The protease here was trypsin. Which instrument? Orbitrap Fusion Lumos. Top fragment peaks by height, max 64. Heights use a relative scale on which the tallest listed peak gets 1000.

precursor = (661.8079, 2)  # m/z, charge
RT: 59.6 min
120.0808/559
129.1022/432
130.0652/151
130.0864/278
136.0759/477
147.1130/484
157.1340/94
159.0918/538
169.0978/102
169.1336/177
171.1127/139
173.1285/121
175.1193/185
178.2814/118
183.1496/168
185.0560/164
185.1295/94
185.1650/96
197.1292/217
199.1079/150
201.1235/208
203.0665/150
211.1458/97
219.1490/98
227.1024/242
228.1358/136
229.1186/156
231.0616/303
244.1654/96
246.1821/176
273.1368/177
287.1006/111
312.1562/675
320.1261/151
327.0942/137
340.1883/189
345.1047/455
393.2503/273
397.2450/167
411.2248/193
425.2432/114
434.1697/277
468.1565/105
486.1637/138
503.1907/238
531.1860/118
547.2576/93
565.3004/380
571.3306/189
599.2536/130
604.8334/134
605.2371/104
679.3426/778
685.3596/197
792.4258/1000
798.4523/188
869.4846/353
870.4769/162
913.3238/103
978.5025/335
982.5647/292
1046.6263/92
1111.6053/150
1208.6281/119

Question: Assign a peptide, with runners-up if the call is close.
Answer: DDNWLNGDFVK
Est. probability: 0.99

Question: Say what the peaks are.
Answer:
* 792.4258 = y7
* 679.3426 = y6
* 120.0808 = immonium F
* 159.0918 = immonium W
* 147.1130 = y1
* 345.1047 = b3
* 129.1022 = y1-H2O
* 565.3004 = y5
* 978.5025 = y8
* 231.0616 = b2
* 130.0864 = y1-NH3
* 434.1697 = internal-NGDF
* 393.2503 = y3
* 503.1907 = a4
* 246.1821 = y2
* 320.1261 = internal-GDF
* 203.0665 = a2
* 327.0942 = b3-H2O
* 228.1358 = internal-LN
* 531.1860 = b4
* 287.1006 = internal-NGD